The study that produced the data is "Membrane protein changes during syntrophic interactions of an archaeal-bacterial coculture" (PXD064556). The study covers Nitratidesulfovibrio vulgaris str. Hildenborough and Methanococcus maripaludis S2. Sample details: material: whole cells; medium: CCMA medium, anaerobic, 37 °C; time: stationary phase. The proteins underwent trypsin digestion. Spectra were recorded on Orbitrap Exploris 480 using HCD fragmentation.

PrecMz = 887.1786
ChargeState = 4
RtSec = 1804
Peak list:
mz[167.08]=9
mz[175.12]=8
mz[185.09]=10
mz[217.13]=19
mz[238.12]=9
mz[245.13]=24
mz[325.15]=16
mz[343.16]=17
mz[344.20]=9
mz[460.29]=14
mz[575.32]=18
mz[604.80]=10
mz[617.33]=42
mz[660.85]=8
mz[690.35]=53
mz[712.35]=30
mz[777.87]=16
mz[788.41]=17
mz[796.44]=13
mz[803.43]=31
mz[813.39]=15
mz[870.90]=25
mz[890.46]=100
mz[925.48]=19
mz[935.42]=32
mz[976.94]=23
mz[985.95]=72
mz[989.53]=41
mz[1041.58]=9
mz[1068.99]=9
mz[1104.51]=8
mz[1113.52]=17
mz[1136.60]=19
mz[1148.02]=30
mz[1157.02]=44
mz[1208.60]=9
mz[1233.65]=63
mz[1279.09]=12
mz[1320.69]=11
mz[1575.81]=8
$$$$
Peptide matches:
1) RKEPVADEPADSGAMADETPSASPFVSLDDTALR, 0.99
Molecular formula: C149H237N41O57S
Calculated monoisotopic mass: 3544.6628 Da
Bond coverage: 19 of 33
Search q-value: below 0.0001
Protein's organism: Nitratidesulfovibrio vulgaris
Precursor neutral mass: 3544.685 Da
Residues the ladder does not order: R1-D7, P9-D11, S12-A14, P20-A22, T31-L33
Annotated peaks:
int PS-H2O 167.08
y1 175.12
int PS 185.09
int PF-CO 217.13
int PF 245.13
int PSAS 343.16
int PFV 344.20
y4 460.29
y5 575.32
b11++ 604.80
y11++ 617.33
y12++ 660.85
y6 690.35
b14++ 712.35
b15++ 777.87
y15++ 788.41
b7 796.44
y7 803.43
b16++ 813.39
b17++ 870.90
y8 890.46
b8 925.48
b18++ 935.42
b19-H2O++ 976.94
b19++ 985.95
y9 989.53
b21-H2O++ 1068.99
b22-H2O++ 1104.51
b22++ 1113.52
y10 1136.60
b23-H2O++ 1148.02
b23++ 1157.02
b11 1208.60
y11 1233.65
b25++ 1279.09
y12 1320.69
y15 1575.81